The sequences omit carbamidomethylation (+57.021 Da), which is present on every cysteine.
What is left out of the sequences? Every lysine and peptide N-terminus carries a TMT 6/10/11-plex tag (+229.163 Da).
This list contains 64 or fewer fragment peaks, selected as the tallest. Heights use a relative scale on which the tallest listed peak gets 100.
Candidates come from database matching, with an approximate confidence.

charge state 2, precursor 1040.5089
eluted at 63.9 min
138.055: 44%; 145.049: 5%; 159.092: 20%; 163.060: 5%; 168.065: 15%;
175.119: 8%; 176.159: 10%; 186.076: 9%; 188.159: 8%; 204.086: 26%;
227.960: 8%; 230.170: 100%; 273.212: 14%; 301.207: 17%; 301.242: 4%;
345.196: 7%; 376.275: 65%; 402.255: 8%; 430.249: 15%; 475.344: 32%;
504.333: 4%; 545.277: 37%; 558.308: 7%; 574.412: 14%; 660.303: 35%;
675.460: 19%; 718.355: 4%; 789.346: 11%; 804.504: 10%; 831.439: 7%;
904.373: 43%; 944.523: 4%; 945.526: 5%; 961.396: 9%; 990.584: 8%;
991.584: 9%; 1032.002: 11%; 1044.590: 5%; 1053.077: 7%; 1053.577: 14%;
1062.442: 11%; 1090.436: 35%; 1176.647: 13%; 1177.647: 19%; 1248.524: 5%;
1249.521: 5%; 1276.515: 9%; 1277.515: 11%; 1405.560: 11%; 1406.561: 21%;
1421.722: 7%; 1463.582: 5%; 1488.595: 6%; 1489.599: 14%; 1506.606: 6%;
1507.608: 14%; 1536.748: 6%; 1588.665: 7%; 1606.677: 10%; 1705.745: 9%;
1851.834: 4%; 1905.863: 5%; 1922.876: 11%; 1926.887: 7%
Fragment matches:
230.17,whole tag
376.28,y(1)+
904.37,b(6)+
545.28,b(3)+
1090.44,b(8)+
660.30,b(4)+
475.34,y(2)+
159.09,Imm-W
675.46,y(4)+
301.21,b(1)+
430.25,b(2)+
273.21,a(1)+
574.41,y(3)+
1176.65,y(8)+
1032.00,parent-NH3++
1277.52,b(9)+ M+1
1405.56,b(10)+
1062.44,a(8)+
789.35,b(5)+
804.50,y(5)+
961.40,b(7)+
991.58,y(6)+ M+1
1276.52,b(9)+
990.58,y(6)+
402.26,a(2)+
1506.61,b(11)+
1488.60,b(11)-H2O+
1249.52,a(9)+ M+1
1248.52,a(9)+
Top hit: AEDDEDGEWETVVK
Confidence: 99%
Mods: only the fixed ones
Mass error: -0.8 ppm
Backbone bonds with an ion: 13 of 13
From protein: Eukaryotic translation initiation factor 3 subunit C (eIF3c, A1ZAX1)
Neutral mass: 2079.003 Da

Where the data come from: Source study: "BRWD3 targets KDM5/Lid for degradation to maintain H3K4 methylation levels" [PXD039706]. Sample organism: Drosophila melanogaster. The sample: material: embryos; time: 18-24 h after egg laying; extract: anti-HA immunoprecipitation; mixed conditions: BRWD3-HA IP and Oregon-R control IP, 3 replicates each. The digest was prepared with trypsin. MS2 spectra: HCD, acquired on Orbitrap Fusion.